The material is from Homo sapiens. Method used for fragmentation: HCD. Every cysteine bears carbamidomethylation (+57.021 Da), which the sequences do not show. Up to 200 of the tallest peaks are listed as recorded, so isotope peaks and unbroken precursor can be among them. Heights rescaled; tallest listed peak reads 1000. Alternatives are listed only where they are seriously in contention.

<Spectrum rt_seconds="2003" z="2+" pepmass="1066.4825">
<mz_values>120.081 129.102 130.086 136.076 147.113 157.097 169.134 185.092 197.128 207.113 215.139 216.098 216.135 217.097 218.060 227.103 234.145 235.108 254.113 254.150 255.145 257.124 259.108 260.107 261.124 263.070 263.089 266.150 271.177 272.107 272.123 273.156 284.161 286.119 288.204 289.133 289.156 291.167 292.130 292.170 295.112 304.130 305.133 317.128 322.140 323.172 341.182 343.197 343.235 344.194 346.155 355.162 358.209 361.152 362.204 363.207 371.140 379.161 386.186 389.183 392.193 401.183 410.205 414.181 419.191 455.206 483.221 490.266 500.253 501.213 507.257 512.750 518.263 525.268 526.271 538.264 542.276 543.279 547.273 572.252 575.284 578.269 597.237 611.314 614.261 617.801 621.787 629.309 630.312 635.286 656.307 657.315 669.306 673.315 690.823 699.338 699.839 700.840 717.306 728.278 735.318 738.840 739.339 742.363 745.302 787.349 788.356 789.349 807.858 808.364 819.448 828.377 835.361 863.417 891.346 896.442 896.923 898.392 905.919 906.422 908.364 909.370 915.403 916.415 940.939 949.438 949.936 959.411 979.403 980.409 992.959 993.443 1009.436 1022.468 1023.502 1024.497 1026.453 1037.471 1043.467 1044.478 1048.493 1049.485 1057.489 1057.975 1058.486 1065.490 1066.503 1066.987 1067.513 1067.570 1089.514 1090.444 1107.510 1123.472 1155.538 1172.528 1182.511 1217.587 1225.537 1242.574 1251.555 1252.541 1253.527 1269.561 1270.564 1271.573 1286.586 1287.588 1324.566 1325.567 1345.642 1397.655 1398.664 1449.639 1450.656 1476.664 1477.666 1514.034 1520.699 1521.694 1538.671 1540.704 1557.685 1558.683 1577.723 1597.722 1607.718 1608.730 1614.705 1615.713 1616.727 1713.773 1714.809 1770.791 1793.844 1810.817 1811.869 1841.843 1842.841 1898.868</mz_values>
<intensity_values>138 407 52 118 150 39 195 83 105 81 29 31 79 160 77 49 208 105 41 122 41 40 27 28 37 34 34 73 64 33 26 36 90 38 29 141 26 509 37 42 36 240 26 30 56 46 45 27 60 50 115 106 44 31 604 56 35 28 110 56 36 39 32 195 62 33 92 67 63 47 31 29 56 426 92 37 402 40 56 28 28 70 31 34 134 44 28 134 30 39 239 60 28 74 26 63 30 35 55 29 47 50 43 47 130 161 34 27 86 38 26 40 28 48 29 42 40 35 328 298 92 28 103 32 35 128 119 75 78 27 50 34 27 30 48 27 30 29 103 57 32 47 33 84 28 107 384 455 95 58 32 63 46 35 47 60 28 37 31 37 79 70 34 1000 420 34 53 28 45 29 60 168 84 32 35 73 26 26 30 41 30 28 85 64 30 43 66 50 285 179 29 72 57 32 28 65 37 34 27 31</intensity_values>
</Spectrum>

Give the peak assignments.
  120.081 imm F
  129.102 y1-18
  130.086 y1-17
  136.076 imm Y
  147.113 y1
  157.097 internal VG
  169.134 internal PV-28
  185.092 internal SP
  197.128 internal PV
  207.113 a2
  216.098 internal AGS
  216.135 y2-18
  217.097 b2-18
  218.060 internal GC
  227.103 internal PE
  234.145 y2
  235.108 b2
  254.113 internal SSP-18
  254.150 internal PVG
  257.124 internal QQ
  260.107 internal QM
  263.089 internal MM
  266.150 internal SPV-18
  272.123 internal SSP
  273.156 y3-18
  284.161 internal SPV
  289.133 internal CK
  291.167 y3
  292.130 internal YAG
  292.170 y3+i
  295.112 internal MY
  304.130 b3-18
  305.133 b3-18+i
  317.128 internal VGC
  322.140 b3
  341.182 internal SPVG
  344.194 y4-18
  346.155 internal GCK
  355.162 internal PEQ
  362.204 y4
  363.207 y4+i
  379.161 internal YAGS
  386.186 internal CKP
  401.183 b4-18
  414.181 internal PVGC
  419.191 b4
  483.221 internal PEQQ
  490.266 a5
  500.253 b5-18
  507.257 y5-18
  518.263 b5
  525.268 y5
  526.271 y5+i
  542.276 internal PVGCK
  543.279 internal PVGCK+i
  575.284 b6
  614.261 internal PEQQM
  635.286 y11(2+)
  656.307 y6
  657.315 y6+i
  673.315 b12(2+)
  690.823 y12-17(2+)
  699.338 y12(2+)
  699.839 y12(2+)+i
  717.306 b7-18
  735.318 b7
  738.840 b13(2+)
  739.339 b13(2+)+i
  745.302 internal PEQQMM
  787.349 y7
  788.356 y7+i
  807.858 y14(2+)
  808.364 y14(2+)+i
  863.417 b8
  896.923 y16-18(2+)
  898.392 y8-17
  905.919 y16(2+)
  906.422 y16(2+)+i
  915.403 y8
  916.415 y8+i
  949.438 y17(2+)
  949.936 y17(2+)+i
  992.959 y18(2+)
  993.443 b18(2+)
  1026.453 y9-17
  1043.467 y9
  1044.478 y9+i
  1057.489 p-18(2+)
  1057.975 p-17(2+)
  1058.486 p-17(2+)+i
  1089.514 b10
  1251.555 y11-18
  1252.541 y11-17
  1269.561 y11
  1270.564 y11+i
  1271.573 y11+2i
  1397.655 y12
  1398.664 y12+i
  1476.664 b13
  1477.666 b13+i
  1557.685 y13
  1558.683 y13+i
  1607.718 b14
  1608.730 b14+i
  1614.705 y14
  1615.713 y14+i
  1616.727 y14+2i
  1713.773 y15
  1810.817 y16

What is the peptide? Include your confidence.
FSSPVGCKPEQQMMYAGSK (confident)

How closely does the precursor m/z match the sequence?
Using the theoretical m/z of 1066.4841, one obtains an error of -1.5 ppm.

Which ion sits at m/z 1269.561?
For m/z 1269.561, the assignment is y11: the last 11 residues (PEQQMMYAGSK), charge 1+.

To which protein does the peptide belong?
Glia maturation factor beta (GMFB, P60983), residues 90 to 108 (not unique: other genes encoding it, 1).

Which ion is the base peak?
For m/z 1269.561, the assignment is y11: the last 11 residues (PEQQMMYAGSK), charge 1+.